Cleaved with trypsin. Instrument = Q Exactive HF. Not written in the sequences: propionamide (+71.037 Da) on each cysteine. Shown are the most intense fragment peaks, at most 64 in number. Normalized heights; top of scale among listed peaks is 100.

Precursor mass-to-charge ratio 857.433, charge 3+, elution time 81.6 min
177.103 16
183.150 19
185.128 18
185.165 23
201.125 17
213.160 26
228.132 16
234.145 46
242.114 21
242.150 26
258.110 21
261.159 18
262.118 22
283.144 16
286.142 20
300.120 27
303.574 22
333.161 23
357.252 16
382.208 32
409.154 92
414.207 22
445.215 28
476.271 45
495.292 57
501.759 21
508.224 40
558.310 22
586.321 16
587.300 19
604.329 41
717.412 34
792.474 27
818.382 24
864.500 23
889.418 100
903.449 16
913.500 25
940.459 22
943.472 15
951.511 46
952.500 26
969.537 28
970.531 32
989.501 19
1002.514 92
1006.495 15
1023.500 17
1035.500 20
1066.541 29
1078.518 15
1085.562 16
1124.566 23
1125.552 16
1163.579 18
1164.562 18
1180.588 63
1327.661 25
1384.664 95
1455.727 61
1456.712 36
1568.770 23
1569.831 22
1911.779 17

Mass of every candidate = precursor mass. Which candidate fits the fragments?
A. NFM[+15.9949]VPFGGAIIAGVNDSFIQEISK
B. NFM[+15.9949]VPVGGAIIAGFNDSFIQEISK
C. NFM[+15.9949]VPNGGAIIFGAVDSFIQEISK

Choose B, NFM[+15.9949]VPVGGAIIAGFNDSFIQEISK. b and y ions matched to peaks: 12 for A, 18 for B and 10 for C.

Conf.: 0.99
Fragment annotation: 234.145 = y2, 476.271 = y4, 604.329 = y5, 717.412 = y6, 864.500 = y7, 951.511 = y8, 1066.541 = y9, 1180.588 = y10, 1327.661 = y11, 1384.664 = y12, 1455.727 = y13, 1568.770 = y14, 262.118 = b2, 409.154 = b3, 508.224 = b4, 818.382 = b8, 889.418 = b9, 1002.514 = b10, 586.321 = y5-H2O, 587.300 = y5-NH3, 1163.579 = y10-NH3, 185.128 = int(AI), 201.125 = int(IS), 242.150 = int(IQ), 258.110 = int(QE), 261.159 = int(FI), 382.208 = int(PVGGA), 495.292 = int(PVGGAI)